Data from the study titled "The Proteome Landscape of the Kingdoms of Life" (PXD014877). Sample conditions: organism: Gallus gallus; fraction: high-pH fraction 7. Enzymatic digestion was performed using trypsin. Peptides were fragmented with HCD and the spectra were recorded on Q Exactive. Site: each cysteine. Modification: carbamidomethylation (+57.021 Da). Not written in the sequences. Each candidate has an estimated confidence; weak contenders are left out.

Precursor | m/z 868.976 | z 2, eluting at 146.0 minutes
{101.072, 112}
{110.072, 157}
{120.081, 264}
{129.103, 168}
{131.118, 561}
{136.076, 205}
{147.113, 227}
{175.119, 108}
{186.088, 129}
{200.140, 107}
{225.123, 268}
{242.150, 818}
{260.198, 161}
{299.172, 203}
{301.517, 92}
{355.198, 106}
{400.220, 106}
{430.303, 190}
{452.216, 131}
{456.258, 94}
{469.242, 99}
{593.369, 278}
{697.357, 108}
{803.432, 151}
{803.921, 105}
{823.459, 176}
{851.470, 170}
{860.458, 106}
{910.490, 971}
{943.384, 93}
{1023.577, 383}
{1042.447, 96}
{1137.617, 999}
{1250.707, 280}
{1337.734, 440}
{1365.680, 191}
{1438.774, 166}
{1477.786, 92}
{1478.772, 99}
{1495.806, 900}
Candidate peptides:
- LQGTSINISTEYGLLK: 99%
Mods: none
Molecular formula: C77H129N19O26
Calculated monoisotopic mass: 1735.9356 Da
Matched intensity: 79%
Backbone bonds with an ion: 12 of 15
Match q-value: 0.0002
From protein: Family with sequence similarity 185 member A (FAM185A, A0A8V0Y2G3)
Protein positions: 197-212
Observed mass: 1735.937 Da
Residues the ladder does not order: L1-Q2, T10-E11, G13-L14
Fragment assignments: 1137.62 y10, 910.49 y8, 1495.81 y14, 242.15 b2, 1337.73 y12, 1023.58 y9, 1250.71 y11, 593.37 y5, 225.12 b2-NH3, 147.11 y1, 136.08 imm. Y, 299.17 b3, 430.30 y4, 823.46 y7, 129.10 y1-H2O, 1438.77 y13, 260.20 y2, 803.43 y15-H2O 2+, 186.09 internal-QG, 101.07 imm. Q, 697.36 b7-NH3, 860.46 precursor-NH3 2+, 400.22 b4, 803.92 y15-NH3 2+, 469.24 b5-H2O, 1478.77 y14-NH3, 1477.79 y14-H2O